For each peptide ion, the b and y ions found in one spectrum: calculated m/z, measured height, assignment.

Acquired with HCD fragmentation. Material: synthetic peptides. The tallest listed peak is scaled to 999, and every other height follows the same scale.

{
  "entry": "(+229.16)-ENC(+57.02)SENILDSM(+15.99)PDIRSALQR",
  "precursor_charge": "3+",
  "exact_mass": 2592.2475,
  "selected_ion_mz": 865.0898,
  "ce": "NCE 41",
  "peakList": [[175.119, 370, "y1"], [303.178, 40, "y2"], [359.213, 150, "b1"], [365.720, 30, "y6 2+"], [416.262, 30, "y3"], [422.262, 999, "y7 2+"], [473.256, 100, "b2"], [487.299, 80, "y4"], [528.301, 70, "y9 2+"], [574.331, 220, "y5"], [633.286, 110, "b3"], [645.335, 10, "y11 2+"], [720.318, 110, "b4"], [730.432, 10, "y6"], [843.516, 60, "y7"], [849.361, 200, "b5"], [963.404, 370, "b6"], [1055.596, 20, "y9"], [1076.488, 90, "b7"], [1189.572, 30, "b8"], [1304.599, 50, "b9"]]
}

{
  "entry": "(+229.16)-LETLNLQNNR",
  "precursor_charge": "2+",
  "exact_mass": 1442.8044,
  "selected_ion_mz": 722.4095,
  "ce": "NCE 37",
  "peakList": [[175.119, 666, "y1"], [289.162, 121, "y2"], [343.254, 545, "b1"], [403.205, 151, "y3"], [472.297, 636, "b2"], [531.263, 121, "y4"], [573.345, 515, "b3"], [686.429, 424, "b4"], [758.390, 212, "y6"], [800.472, 999, "b5"], [871.474, 166, "y7"], [913.556, 409, "b6"], [972.522, 545, "y8"], [1041.614, 166, "b7"], [1101.565, 545, "y9"], [1269.700, 333, "b9"]]
}

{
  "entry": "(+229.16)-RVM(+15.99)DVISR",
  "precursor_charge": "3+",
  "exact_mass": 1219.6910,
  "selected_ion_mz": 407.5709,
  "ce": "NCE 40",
  "peakList": [[175.119, 999, "y1"], [193.639, 431, "b1 2+"], [243.174, 34, "b2 2+"], [262.151, 603, "y2"], [374.205, 396, "b4 2+"], [375.235, 792, "y3"], [423.739, 34, "b5 2+"], [474.303, 706, "y4"], [589.330, 293, "y5"], [747.402, 34, "b4"], [846.471, 17, "b5"]]
}

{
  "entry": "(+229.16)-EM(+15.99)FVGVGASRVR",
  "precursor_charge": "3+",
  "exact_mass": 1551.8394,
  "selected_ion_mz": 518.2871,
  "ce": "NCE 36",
  "peakList": [[175.119, 999, "y1"], [215.648, 43, "y3 2+"], [259.164, 54, "y4 2+"], [274.187, 119, "y2"], [294.682, 130, "y5 2+"], [323.193, 239, "y6 2+"], [359.213, 337, "b1"], [372.727, 185, "y7 2+"], [401.238, 228, "y8 2+"], [450.772, 76, "y9 2+"], [506.248, 565, "b2"], [517.320, 141, "y4"], [524.307, 195, "y10 2+"], [640.337, 109, "b10 2+"], [645.379, 717, "y6"], [653.317, 532, "b3"], [801.469, 326, "y8"], [809.406, 271, "b5"]]
}

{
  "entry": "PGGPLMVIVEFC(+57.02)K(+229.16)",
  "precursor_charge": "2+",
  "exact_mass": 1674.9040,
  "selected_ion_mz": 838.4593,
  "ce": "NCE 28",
  "peakList": [[212.103, 40, "b3"], [309.156, 50, "b4"], [376.276, 210, "y1"], [422.240, 390, "b5"], [536.306, 290, "y2"], [553.280, 769, "b6"], [652.349, 889, "b7"], [683.375, 440, "y3"], [684.385, 70, "y9 2+"], [732.911, 110, "y10 2+"], [761.422, 100, "y11 2+"], [765.433, 500, "b8"], [812.417, 699, "y4"], [864.501, 290, "b9"], [911.486, 779, "y5"], [993.544, 140, "b10"], [1024.570, 999, "y6"], [1123.638, 589, "y7"], [1140.612, 40, "b11"], [1254.679, 200, "y8"]]
}

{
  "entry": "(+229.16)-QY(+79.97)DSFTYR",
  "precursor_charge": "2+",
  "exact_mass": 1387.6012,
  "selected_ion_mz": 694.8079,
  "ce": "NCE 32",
  "peakList": [[175.119, 779, "y1"], [338.182, 240, "y2"], [358.229, 190, "b1"], [439.230, 170, "y3"], [586.298, 70, "y4"], [601.258, 60, "b2"], [673.330, 999, "y5"], [716.285, 879, "b3"], [788.357, 40, "y6"], [803.317, 150, "b4"], [950.386, 120, "b5"], [1031.387, 70, "y7"], [1051.433, 90, "b6"], [1214.497, 100, "b7"]]
}